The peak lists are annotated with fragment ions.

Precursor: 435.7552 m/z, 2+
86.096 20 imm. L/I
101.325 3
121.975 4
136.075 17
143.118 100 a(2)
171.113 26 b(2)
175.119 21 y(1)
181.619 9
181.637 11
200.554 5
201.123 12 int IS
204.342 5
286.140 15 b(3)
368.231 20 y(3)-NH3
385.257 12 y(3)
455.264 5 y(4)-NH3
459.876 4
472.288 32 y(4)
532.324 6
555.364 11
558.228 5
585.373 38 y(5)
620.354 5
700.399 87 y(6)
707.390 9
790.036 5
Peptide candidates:
  AVDISPLR, 0.99
Mods: none | Elemental formula: C38H67N11O12 | Theoretical neutral mass: 869.4971 Da | Bond coverage: 5 of 7 | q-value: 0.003 | Measured neutral mass: 869.496 Da | Peptide ends: one end was not made by the enzyme | Stretches of unproven order: A1-V2, P6-L7

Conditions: Sample from Arabidopsis thaliana. Sample conditions: genotype: DCS2 overexpression (YFP tag); treatment: immunoprecipitation bait DCS2 (YFP tag). Proteolytic enzyme: trypsin. For these measurements the instrument was Orbitrap Fusion and fragmentation was done by HCD.